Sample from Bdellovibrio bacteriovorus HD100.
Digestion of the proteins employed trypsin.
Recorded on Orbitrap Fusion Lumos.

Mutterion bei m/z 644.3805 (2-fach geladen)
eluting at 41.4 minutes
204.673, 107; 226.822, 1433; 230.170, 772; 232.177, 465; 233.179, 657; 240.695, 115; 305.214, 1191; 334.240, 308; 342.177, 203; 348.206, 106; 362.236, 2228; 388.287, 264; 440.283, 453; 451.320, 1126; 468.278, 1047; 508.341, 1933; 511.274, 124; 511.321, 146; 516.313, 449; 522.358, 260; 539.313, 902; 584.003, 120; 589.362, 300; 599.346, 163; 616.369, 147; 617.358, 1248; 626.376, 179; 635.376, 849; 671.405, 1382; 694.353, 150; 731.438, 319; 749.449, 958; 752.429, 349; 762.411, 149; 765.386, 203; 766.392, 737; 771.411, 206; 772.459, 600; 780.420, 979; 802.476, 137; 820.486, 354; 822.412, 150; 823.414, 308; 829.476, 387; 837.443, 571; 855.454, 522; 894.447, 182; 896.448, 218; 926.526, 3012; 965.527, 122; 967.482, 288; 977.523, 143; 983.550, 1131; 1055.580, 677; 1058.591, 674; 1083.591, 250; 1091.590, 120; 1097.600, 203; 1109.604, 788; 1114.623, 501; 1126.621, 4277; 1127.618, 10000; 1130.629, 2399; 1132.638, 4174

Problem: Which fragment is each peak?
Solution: 451.320 = y1 +K[TMTpro], 508.341 = y2 +G, 671.405 = y3 +Y, 772.459 = y4 +T, 829.476 = y5 +G, 926.526 = y6 +P, 362.236 = b1 +[TMTpro]-G, 516.313 = b3 +PG, 617.358 = b4 +T, 780.420 = b5 +Y, 837.443 = b6 +G, 599.346 = b4-H2O, 762.411 = b5-H2O, 334.240 = a1, 589.362 = a4, 752.429 = a5, 635.376 = precursor-H2O^2+, 305.214 = tag ion

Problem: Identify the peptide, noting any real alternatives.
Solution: [TMTpro]-GPGTYGK[TMTpro], probability 99%